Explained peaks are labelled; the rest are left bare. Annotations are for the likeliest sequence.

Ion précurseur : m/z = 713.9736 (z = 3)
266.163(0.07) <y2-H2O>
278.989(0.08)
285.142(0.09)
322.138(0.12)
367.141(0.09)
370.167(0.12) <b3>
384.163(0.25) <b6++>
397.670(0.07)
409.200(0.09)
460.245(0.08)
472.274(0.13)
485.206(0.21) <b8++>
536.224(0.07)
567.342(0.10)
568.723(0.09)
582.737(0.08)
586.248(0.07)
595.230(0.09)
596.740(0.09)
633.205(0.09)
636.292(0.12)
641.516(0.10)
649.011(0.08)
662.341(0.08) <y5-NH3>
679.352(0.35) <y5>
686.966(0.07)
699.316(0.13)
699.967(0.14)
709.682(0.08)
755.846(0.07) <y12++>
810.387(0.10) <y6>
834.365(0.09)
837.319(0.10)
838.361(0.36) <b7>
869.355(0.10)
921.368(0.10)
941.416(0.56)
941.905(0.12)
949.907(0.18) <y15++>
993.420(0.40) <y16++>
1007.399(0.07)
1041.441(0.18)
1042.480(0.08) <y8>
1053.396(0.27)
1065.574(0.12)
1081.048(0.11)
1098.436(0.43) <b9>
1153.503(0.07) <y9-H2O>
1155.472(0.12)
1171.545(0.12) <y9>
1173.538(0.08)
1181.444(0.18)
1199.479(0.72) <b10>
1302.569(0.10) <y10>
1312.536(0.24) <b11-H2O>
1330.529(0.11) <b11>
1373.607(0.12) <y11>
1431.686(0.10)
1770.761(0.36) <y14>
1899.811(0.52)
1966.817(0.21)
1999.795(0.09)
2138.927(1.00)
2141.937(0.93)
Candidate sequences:
#1 (cam)-PSQMEHAMETMMFTFHK, 0.70
#2 other, 0.30
Measured neutral mass: 2138.899 Da

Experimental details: The specimen is from Homo sapiens. Proteolysis was carried out with trypsin. Note that the instrument was maXis.